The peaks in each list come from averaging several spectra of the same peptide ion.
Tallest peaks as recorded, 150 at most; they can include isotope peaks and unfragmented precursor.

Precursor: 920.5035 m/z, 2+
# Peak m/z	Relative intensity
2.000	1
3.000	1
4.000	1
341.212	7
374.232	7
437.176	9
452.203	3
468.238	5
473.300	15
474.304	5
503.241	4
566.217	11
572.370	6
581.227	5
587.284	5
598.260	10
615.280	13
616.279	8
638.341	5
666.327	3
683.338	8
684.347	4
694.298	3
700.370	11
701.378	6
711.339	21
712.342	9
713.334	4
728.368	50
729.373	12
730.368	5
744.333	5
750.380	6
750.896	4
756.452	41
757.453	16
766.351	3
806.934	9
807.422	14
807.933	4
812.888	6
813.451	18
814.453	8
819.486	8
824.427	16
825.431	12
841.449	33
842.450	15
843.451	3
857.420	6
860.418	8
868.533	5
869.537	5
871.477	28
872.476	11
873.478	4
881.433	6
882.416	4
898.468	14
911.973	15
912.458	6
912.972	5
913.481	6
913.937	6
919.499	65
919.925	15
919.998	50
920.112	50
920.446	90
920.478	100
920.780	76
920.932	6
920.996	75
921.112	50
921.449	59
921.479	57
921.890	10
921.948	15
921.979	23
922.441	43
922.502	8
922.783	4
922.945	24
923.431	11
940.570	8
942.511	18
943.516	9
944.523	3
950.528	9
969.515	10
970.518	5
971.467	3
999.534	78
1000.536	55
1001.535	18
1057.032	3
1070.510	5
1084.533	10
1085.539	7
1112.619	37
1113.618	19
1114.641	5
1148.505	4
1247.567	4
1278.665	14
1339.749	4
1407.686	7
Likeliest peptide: LNLC(+57.02)NLLGADPSVVNLK
Confidence: confident, 99%
Other possibilities: none
Monoisotopic mass: 1838.9924 Da; Explained intensity: 42%; Order taken from the database: L1-N2, P11-S12, N15-K17
Annotation: b(3) = 341.212, y(3) = 374.232, y(4) = 473.300, y(4)+i = 474.304, y(5) = 572.370, a(5) = 587.284, b(5)-NH3 = 598.260, b(5) = 615.280, b(5)+i = 616.279, a(6) = 700.370, a(6)+i = 701.378, b(6)-NH3 = 711.339, b(6)-NH3+i = 712.342, b(6)-NH3+2i = 713.334, b(6) = 728.368, b(6)+i = 729.373, b(6)+2i = 730.368, y(14)(2+) = 750.380, y(7) = 756.452, y(7)+i = 757.453, y(15)(2+) = 806.934, y(15)(2+)+i = 807.422, y(15)(2+)+2i = 807.933, a(7) = 813.451, a(7)+i = 814.453, b(7)-NH3 = 824.427, b(7)-NH3+i = 825.431, b(7) = 841.449, b(7)+i = 842.450, b(7)+2i = 843.451, y(8) = 871.477, y(8)+i = 872.476, y(8)+2i = 873.478, b(8)-NH3 = 881.433, b(8) = 898.468, parent-NH3(2+) = 911.973, y(9) = 942.511, y(9)+i = 943.516, y(9)+2i = 944.523, b(9) = 969.515, b(9)+i = 970.518, y(10) = 999.534, y(10)+i = 1000.536, y(10)+2i = 1001.535, b(10) = 1084.533, b(10)+i = 1085.539, y(11) = 1112.619, y(11)+i = 1113.618, y(13) = 1339.749

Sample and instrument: The sample originates from Zea mays. The fragments were produced by CID.